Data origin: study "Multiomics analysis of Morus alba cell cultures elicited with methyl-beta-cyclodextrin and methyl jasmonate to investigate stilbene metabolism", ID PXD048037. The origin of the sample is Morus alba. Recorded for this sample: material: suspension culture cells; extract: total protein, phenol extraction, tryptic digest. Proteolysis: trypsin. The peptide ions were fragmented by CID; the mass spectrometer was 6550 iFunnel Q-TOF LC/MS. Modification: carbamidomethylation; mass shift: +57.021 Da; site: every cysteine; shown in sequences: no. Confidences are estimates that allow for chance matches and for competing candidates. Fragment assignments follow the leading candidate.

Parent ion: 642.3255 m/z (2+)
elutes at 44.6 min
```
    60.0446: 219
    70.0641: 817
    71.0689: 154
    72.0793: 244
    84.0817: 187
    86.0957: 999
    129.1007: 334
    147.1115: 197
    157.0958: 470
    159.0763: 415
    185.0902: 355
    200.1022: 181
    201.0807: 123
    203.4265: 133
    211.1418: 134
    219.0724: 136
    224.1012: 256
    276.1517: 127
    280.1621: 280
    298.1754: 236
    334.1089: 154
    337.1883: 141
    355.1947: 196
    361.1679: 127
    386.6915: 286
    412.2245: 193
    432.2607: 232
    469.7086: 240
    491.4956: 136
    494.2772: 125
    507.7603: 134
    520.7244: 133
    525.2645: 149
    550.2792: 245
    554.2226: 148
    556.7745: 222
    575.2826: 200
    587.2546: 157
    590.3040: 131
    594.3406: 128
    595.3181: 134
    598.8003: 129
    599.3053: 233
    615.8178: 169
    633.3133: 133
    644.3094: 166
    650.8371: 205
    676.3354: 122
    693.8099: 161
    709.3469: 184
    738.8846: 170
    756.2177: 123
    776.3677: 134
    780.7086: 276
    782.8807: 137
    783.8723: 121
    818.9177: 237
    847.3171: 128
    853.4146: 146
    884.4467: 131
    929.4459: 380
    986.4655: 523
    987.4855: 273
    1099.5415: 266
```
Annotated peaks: y4 at 432.2607, y5 +Y at 595.3181, y8 +GYN at 929.4459, y9 +G at 986.4655, y10 +L at 1099.5415, y10++ at 550.2792, y11++ +P at 598.8003, b2 +SP at 185.0902, b3 +L at 298.1754, b4 +G at 355.1947, b5 +G at 412.2245, b6 +Y at 575.2826, y11-NH3++ at 590.3040, b3-H2O at 280.1621, b4-H2O at 337.1883, a1 at 60.0446, a2 at 157.0958, p-H2O++ at 633.3133, internal-PL at 211.1418, imm(P) at 70.0641, imm(L/I) at 86.0957, imm(P) 13C at 71.0689
Match: SPLGGYNYGLSR, 99%
Elemental formula: C57H86N16O18 | Precursor error: +4.6 ppm | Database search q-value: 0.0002 | Measured neutral mass: 1282.636 Da